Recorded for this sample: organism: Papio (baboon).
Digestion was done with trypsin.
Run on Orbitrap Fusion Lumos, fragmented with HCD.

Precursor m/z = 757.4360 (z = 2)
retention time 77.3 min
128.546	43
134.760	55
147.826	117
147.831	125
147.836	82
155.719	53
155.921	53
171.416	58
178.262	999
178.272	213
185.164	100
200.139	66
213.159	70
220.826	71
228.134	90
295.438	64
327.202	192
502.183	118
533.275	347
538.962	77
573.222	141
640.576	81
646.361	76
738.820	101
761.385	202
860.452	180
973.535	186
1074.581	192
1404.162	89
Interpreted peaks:
533.28 → y(5)
646.36 → y(6)
761.39 → y(7)
860.45 → y(8)
973.54 → y(9)
1074.58 → y(10)
213.16 → b(2)
327.20 → b(3)
185.16 → a(2)
Top candidate: VLNLTLVDLPGMTK
Est. probability: 99%
Next best: none found
Modified residues: none
Elemental formula: C68H120N16O20S
Matched intensity: 36%
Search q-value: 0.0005
Protein match: Dynamin-1 (DNM1, A0A2I3N543)
Protein positions: 129-142
Measured neutral mass: 1512.857 Da
Termini: one end was not made by the enzyme